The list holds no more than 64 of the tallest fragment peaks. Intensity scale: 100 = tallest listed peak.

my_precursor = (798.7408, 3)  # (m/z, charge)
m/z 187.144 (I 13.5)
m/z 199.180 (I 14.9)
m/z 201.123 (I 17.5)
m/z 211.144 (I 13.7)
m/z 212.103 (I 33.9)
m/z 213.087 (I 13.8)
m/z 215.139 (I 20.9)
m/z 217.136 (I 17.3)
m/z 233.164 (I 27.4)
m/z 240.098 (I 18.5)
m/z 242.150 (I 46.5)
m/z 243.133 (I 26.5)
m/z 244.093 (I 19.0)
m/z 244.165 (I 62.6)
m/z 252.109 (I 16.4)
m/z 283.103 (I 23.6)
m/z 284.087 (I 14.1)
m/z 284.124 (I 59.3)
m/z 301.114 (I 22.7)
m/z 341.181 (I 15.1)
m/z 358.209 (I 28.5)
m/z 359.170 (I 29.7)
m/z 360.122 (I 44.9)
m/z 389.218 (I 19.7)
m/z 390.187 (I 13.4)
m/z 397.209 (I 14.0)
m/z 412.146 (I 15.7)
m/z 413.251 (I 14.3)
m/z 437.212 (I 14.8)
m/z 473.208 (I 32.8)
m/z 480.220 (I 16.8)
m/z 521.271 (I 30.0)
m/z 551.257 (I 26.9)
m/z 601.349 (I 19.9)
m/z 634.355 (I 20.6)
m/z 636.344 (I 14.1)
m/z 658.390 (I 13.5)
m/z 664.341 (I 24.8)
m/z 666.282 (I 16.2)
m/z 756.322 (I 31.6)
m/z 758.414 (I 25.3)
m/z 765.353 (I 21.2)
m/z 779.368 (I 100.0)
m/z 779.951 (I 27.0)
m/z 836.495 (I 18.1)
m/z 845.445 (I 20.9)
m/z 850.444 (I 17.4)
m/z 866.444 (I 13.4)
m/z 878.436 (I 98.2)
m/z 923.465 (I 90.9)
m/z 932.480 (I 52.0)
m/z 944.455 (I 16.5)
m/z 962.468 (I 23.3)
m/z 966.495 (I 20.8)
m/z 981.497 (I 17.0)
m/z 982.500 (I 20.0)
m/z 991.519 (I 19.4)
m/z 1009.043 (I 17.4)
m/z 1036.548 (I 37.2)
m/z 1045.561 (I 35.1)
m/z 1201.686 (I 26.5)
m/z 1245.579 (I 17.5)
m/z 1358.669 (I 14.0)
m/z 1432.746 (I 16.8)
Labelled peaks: y2 at 244.165 | y3 at 358.209 | y4 at 521.271 | y5 at 634.355 | y7 at 866.444 | y8 at 923.465 | y9 at 1036.548 | y13 at 1432.746 | b2 at 242.150 | b3 at 389.218 | b8 at 962.468 | b11 at 1245.579 | b12 at 1358.669 | y3-NH3 at 341.181 | b8-H2O at 944.455 | internal-PAD at 284.124 | internal-PDM[+15.9949] at 360.122 | internal-LPAD at 397.209 | internal-PDM[+15.9949]L at 473.208
Call: IQFTPDM[+15.9949]LPADLIGTMIYNPK
Estimated confidence: confident, 99%
Modified residues: oxidation on M7
Elemental formula: C109H172N24O32S2
Mass error: -0.2 ppm
Intensity explained: 35%
Protein: Magnesium chelatase, subunit I, putative (CT0063, Q8KGA5)
Location: 80-100
Organism: Chlorobaculum tepidum
Neutral mass: 2393.201 Da
Order not fixed by the main ion series: I1-Q2, T4-L8, P9-D11, T15-M16, P20-K21

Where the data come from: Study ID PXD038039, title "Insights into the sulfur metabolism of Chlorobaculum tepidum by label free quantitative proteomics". The sample derives from Chlorobaculum tepidum TLS. The protease used was trypsin. The method of fragmentation was HCD.